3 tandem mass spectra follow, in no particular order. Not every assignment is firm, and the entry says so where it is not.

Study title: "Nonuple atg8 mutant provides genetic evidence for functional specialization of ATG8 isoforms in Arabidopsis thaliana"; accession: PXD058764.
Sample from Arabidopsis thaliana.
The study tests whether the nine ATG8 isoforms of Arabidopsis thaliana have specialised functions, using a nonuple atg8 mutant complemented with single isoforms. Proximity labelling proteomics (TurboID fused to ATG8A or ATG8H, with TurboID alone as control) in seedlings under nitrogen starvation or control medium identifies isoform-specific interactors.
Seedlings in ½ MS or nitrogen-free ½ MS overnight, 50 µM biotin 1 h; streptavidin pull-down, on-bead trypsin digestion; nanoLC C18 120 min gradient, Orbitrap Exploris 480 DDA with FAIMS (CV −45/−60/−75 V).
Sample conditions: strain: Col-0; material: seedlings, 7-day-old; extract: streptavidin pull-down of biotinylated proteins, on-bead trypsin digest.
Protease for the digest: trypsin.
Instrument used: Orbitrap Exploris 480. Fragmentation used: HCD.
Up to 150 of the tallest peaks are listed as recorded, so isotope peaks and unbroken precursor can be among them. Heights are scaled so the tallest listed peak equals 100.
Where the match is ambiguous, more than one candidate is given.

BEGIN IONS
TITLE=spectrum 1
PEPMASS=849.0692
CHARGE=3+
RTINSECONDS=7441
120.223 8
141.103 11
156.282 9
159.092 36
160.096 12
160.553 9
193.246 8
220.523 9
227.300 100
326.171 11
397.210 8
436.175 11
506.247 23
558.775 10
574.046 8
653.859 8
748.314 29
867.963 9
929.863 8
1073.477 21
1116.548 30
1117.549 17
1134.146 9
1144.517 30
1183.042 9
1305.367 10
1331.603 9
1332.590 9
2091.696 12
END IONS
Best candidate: RC(+45.99)EEAIPLDAWVPADDVLPLC(+45.99)K - toss-up, 60%
Fragment matches:
506.247 → y4
1116.548 → y10
558.775 → y10^2
748.314 → b6
1073.477 → b9
1144.517 → b10
326.171 → internal PLD
397.210 → internal PLDA
159.092 → Imm-W
1117.549 → y10 iso1

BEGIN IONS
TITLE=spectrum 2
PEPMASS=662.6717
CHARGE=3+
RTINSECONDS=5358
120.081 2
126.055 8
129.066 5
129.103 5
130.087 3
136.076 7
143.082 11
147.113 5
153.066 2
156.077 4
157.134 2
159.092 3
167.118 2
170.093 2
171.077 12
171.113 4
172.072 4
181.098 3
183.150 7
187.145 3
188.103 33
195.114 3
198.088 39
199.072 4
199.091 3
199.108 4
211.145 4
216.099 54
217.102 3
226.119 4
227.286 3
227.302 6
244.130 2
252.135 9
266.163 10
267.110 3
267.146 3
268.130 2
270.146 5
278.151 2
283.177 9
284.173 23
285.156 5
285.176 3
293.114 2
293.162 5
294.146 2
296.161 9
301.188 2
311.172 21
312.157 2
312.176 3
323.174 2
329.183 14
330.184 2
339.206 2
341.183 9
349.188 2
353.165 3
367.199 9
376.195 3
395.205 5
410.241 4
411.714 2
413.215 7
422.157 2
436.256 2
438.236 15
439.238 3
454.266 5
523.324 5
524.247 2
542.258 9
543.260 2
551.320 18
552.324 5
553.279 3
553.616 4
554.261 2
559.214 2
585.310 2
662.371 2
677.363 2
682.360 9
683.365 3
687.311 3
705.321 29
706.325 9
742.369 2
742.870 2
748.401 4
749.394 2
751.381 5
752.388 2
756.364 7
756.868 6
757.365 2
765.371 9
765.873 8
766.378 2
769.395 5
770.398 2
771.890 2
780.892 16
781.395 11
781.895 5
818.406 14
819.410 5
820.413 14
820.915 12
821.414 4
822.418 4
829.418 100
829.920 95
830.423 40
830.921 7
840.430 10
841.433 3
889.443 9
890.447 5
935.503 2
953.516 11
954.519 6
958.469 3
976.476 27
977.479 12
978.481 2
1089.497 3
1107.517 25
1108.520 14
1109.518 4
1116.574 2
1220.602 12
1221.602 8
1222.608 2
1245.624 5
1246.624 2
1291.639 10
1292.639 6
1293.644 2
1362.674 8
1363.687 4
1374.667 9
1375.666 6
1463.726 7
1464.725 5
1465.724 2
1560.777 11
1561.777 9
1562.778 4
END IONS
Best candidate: NTLPPTAALMSAIYEEHK - near certain, 99%
Formula: C88H140N22O28S
Matched intensity: 81%
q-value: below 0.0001
Fragment matches:
147.113 → y1
284.173 → y2
413.215 → y3
542.258 → y4
705.321 → y5
353.165 → y5^2
818.406 → y6
889.443 → y7
976.476 → y8
1107.517 → y9
554.261 → y9^2
1220.602 → y10
1291.639 → y11
1362.674 → y12
1463.726 → y13
1560.777 → y14
780.892 → y14^2
829.418 → y15^2
553.279 → y15^3
216.099 → b2
329.183 → b3
129.103 → y1-H2O
130.087 → y1-NH3
266.163 → y2-H2O
267.146 → y2-NH3
395.205 → y3-H2O
524.247 → y4-H2O
687.311 → y5-H2O
958.469 → y8-H2O
1089.497 → y9-H2O
771.890 → y14-H2O^2
820.413 → y15-H2O^2
198.088 → b2-H2O
199.072 → b2-NH3
311.172 → b3-H2O
312.157 → b3-NH3
677.363 → b7-H2O
748.401 → b8-H2O
188.103 → a2
301.188 → a3
143.082 → internal AA
167.118 → internal PP-CO
171.113 → internal PT-CO
181.098 → internal PT-H2O
183.150 → internal LP-CO
195.114 → internal PP
199.108 → internal PT
211.145 → internal LP
226.119 → internal TAA-H2O
244.130 → internal TAA
252.135 → internal PTA-H2O
267.110 → internal EH
270.146 → internal PTA
278.151 → internal PPT-H2O
293.114 → internal YE
296.161 → internal PPT
341.183 → internal PTAA
367.199 → internal PPTA
422.157 → internal YEE
438.236 → internal PPTAA
454.266 → internal PTAAL
551.320 → internal PPTAAL
559.214 → internal YEEH
585.310 → internal PTAALM
136.076 → Imm-Y
199.091 → b2-H2O iso1
217.102 → b2 iso1
285.176 → y2 iso1
312.176 → b3-H2O iso1
330.184 → b3 iso1
439.238 → internal PPTAA iso1
543.260 → y4 iso1
552.324 → internal PPTAAL iso1
553.616 → y15^3 iso1
706.325 → y5 iso1
781.395 → y14^2 iso1
781.895 → y14^2 iso2
819.410 → y6 iso1
820.915 → y15-H2O^2 iso1
821.414 → y15-H2O^2 iso2
829.920 → y15^2 iso1
830.423 → y15^2 iso2
830.921 → y15^2 iso3
890.447 → y7 iso1
977.479 → y8 iso1
978.481 → y8 iso2
1108.520 → y9 iso1
1109.518 → y9 iso2
1221.602 → y10 iso1
1222.608 → y10 iso2
1292.639 → y11 iso1
1293.644 → y11 iso2
1363.687 → y12 iso1
1464.725 → y13 iso1
1465.724 → y13 iso2
1561.777 → y14 iso1
1562.778 → y14 iso2

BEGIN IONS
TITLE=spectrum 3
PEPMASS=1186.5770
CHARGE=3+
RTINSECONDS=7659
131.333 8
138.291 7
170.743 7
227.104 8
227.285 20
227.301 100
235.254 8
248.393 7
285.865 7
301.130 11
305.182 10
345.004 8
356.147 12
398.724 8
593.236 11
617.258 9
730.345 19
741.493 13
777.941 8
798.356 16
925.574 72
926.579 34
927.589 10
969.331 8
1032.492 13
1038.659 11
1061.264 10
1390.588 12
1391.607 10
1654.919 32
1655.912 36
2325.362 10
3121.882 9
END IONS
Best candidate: WNYEPELVDEDPSTEVPEEFNLPSPLLISAK - very likely, 90%
Formula: C162H241N35O55
Matched intensity: 52%
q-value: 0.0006
Fragment matches:
305.182 → y3
741.493 → y7
925.574 → y9
1038.659 → y10
1654.919 → y15
301.130 → b2
593.236 → b4
1390.588 → b11
356.147 → internal EPE
617.258 → internal PEEFN
730.345 → internal PEEFNL
926.579 → y9 iso1
927.589 → y9 iso2
1655.912 → y15 iso1